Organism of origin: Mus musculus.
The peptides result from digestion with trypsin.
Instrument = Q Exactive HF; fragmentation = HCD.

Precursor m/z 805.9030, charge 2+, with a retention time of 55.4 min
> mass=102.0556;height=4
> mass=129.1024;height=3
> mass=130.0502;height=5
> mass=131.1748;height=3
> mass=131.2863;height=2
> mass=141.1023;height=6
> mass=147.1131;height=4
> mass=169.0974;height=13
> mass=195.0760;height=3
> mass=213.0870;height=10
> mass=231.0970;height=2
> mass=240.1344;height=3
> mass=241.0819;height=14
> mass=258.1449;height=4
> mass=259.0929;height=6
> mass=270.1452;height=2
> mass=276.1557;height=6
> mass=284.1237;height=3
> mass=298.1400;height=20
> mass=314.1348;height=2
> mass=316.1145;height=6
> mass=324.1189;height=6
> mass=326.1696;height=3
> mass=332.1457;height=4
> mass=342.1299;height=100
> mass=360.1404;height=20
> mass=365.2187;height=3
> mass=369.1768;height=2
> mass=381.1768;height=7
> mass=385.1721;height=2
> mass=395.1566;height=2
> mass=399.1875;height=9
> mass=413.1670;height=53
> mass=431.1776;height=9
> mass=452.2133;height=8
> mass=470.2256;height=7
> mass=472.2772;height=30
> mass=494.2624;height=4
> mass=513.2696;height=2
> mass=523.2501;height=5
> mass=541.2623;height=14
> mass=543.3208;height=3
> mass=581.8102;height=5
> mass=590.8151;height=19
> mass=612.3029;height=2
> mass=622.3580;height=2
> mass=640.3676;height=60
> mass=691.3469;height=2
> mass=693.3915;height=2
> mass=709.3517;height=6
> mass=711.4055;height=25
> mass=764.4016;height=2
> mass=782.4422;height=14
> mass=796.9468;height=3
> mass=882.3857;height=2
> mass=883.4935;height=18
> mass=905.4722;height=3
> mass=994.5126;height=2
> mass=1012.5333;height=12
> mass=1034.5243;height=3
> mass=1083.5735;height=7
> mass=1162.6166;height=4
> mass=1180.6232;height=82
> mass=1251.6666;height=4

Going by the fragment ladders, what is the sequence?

For precursor m/z 805.9030 and charge 2+: neutral mass 1609.791 Da.

Here is the y series, read from the C-terminus and starting from water plus a proton (19.018):
y1 147.1131: +128.0953 = K
y2 276.1557: +129.0426 = E
y4 472.2772: +196.1215 = possibly P + V (order not shown)
y6 640.3676: +168.0904 = possibly A + P (order not shown)
y7 711.4055: +71.0379 = A
y8 782.4422: +71.0367 = A
y9 883.4935: +101.0513 = T
y10 1012.5333: +129.0398 = E
y11 1083.5735: +71.0402 = A
y12 1180.6232: +97.0497 = P
y13 1251.6666: +71.0434 = A
Taking the last y ion from MH+ leaves 359.13 = an unread stretch

b series, N-terminal end first, starting from the mass of a proton (1.007):
b1 130.0502: +129.0429 = maybe E
b2 259.0929: +129.0427 = E
b3 360.1404: +101.0475 = T
b4 431.1776: +71.0372 = A

These singly charged ions give only part of the sequence: <129.0429>ETAPAETAA<168.0904><196.1215>EK.

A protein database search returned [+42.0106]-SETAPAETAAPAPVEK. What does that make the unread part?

Gap 129.0429 -> [+42.0106]-S (129.043)
Gap 168.0904 -> PA (168.090)
Gap 196.1215 -> PV (196.121)
Whole peptide: calculated 1609.784 Da, measured 1609.791.

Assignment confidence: 99%
Peak annotations: 102.0556 is a1; 129.1024 is y1-18; 130.0502 is b1; 141.1023 is internal-AP-28; 147.1131 is y1; 169.0974 is internal-AP; 231.0970 is a2; 240.1344 is internal-APA; 241.0819 is b2-18; 258.1449 is y2-18; 259.0929 is b2; 270.1452 is internal-TAP; 276.1557 is y2; 298.1400 is internal-PAE; 326.1696 is internal-PVE; 332.1457 is a3; 342.1299 is b3-18; 360.1404 is b3; 365.2187 is internal-PAPV; 369.1768 is internal-APAE; 399.1875 is internal-ETAP; 413.1670 is b4-18; 431.1776 is b4; 470.2256 is internal-PAETA; 472.2772 is y4; 494.2624 is internal-PAPVE; 541.2623 is internal-PAETAA; 581.8102 is y12-18(2+); 590.8151 is y12(2+); 622.3580 is y6-18; 640.3676 is y6; 693.3915 is y7-18; 711.4055 is y7; 782.4422 is y8; 882.3857 is b9-18; 883.4935 is y9; 1012.5333 is y10; 1083.5735 is y11; 1162.6166 is y12-18; 1180.6232 is y12; 1251.6666 is y13